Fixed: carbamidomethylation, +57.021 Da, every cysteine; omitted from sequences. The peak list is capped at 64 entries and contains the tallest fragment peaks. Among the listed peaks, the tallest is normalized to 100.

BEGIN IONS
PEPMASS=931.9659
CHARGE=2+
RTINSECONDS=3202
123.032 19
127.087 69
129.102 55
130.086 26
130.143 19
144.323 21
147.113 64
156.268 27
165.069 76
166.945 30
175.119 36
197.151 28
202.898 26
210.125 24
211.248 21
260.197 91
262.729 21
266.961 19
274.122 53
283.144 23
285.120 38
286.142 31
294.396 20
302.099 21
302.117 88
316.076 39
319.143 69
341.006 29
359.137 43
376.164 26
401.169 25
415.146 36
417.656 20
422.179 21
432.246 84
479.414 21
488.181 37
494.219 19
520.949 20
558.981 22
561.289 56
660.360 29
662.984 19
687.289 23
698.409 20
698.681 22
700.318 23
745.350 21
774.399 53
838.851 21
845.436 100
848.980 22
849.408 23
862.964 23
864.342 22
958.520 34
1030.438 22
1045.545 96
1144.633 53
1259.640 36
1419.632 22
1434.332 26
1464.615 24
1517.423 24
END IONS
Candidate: (carb)-M(ox)KGEVDVSLANVEGDLK
Probability correct: 98%
Modifications: carbamylation on the N-terminus and oxidation on M1; Formula: C77H131N21O30S; Share of listed intensity explained: 47%; Protein: Neuroblast differentiation-associated protein AHNAK (AHNAK, Q09666); Position in protein: 3233-3249; Protein's organism: Homo sapiens; Residues whose order the peaks leave open: M1-K2, E4-V5, D6-V7, G14-D15
Peaks accounted for: y1-H2O 129.10; y1-NH3 130.09; y1 147.11; y2 260.20; internal-GEV 286.14; internal-EGD 302.10; b2-NH3 302.12; b2 319.14; b3-NH3 359.14; b3 376.16; internal-GEVD 401.17; y4 432.25; b4-NH3 488.18; y5 561.29; y6 660.36; y7 774.40; y8 845.44; y9 958.52; y10 1045.55; y12 1259.64

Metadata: Sample species: Homo sapiens. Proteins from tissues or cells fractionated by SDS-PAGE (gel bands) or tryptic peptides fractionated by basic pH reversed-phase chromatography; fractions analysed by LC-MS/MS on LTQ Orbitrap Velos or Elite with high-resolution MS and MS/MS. Recorded for this sample: clinical group: histologically normal; time: adult; material: CD4+ T cells; extract: SDS-PAGE gel protein fractionation; method: gel fractionation, LTQ Orbitrap Velos; fraction: 41. The proteins had been digested by trypsin. Fragmentation used: HCD.